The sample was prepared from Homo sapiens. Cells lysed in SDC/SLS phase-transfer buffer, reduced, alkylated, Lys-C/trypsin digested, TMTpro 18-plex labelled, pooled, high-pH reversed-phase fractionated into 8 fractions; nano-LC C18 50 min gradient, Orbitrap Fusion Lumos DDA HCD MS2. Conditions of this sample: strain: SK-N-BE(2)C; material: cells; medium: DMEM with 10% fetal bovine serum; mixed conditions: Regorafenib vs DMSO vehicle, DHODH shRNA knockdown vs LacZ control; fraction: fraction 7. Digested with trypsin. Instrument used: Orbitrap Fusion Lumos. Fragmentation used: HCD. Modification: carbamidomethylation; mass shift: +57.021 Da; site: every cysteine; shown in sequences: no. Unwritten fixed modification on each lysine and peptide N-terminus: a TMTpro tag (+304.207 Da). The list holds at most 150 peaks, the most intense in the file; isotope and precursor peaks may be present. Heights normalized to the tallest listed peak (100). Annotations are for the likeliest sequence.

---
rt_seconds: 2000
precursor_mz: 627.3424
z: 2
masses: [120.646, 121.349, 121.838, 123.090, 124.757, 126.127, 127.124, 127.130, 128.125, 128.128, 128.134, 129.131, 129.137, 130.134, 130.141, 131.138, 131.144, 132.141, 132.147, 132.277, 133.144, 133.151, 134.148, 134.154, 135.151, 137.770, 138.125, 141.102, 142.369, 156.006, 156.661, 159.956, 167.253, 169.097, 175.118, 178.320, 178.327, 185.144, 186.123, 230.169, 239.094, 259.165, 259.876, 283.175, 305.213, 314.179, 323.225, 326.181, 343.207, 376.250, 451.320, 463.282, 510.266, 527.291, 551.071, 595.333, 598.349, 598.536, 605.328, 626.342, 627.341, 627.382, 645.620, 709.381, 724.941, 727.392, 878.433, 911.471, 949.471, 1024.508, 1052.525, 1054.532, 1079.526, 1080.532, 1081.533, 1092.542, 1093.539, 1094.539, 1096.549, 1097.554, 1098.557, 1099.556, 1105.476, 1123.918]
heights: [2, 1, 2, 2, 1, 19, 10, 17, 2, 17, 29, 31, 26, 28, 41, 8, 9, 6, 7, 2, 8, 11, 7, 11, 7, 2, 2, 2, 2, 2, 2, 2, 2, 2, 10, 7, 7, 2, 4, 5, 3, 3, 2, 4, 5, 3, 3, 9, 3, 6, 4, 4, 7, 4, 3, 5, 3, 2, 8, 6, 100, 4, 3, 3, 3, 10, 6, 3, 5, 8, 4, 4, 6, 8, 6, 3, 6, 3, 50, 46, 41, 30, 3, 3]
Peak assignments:
* 175.118 = y1
* 343.207 = y3
* 527.291 = y5
* 878.433 = y8
* 376.250 = b1
* 463.282 = b2
* 727.392 = b4
* 911.471 = b6
* 326.181 = y3-NH3
* 510.266 = y5-NH3
* 709.381 = b4-H2O
* 598.349 = a3
* 627.341 = p++
* 305.213 = intact tag
* 126.127 = reporter
* 127.124 = reporter
* 127.130 = reporter
* 128.125 = reporter
* 128.128 = reporter
* 128.134 = reporter
* 129.131 = reporter
* 129.137 = reporter
* 130.134 = reporter
* 130.141 = reporter
* 131.138 = reporter
* 131.144 = reporter
* 132.141 = reporter
* 132.147 = reporter
* 133.144 = reporter
* 133.151 = reporter
* 134.148 = reporter
* 134.154 = reporter
* 135.151 = reporter
Ranking:
  ASYTPSPAR - 95%
Modified residues: only the fixed ones
Precursor error: -2.7 ppm
Matched intensity: 58%
Bond coverage: 5 of 8
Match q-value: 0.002
Measured neutral mass: 1252.670 Da
Residues whose order the peaks leave open: Y3-T4, P5-S6, P7-A8